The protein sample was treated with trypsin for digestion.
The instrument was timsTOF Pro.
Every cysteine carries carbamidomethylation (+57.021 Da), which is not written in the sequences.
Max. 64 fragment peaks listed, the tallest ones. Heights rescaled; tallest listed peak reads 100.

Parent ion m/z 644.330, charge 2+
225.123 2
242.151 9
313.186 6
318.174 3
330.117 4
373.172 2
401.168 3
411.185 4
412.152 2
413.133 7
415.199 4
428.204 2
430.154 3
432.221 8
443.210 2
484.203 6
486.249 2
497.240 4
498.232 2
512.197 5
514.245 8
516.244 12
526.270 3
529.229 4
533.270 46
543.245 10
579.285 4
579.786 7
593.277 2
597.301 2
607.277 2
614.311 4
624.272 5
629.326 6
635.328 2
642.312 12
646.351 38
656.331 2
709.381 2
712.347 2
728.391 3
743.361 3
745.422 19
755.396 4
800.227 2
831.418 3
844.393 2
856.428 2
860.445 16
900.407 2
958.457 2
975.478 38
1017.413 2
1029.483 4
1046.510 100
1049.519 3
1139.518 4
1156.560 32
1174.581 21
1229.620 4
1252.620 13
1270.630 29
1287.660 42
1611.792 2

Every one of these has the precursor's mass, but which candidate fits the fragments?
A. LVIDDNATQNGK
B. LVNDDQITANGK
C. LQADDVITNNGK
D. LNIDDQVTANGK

Answer: C

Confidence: 99%
Ions assigned:
mz,ion
1046.510,y10
533.270,y5
1287.660,precursor
975.478,y9
646.351,y6
1156.560,y11-H2O
1174.581,y11
745.422,y7
860.445,y8
516.244,y5-NH3
642.312,b6
543.245,b5
242.151,b2
432.221,y4
313.186,b3
629.326,y6-NH3
1029.483,y10-NH3
415.199,y4-NH3
579.285,y11-NH3^2
411.185,b4-NH3
755.396,b7
728.391,y7-NH3
318.174,y3
401.168,int. ADDV
856.428,b8
958.457,y9-NH3
225.123,b2-NH3
635.328,precursor-H2O^2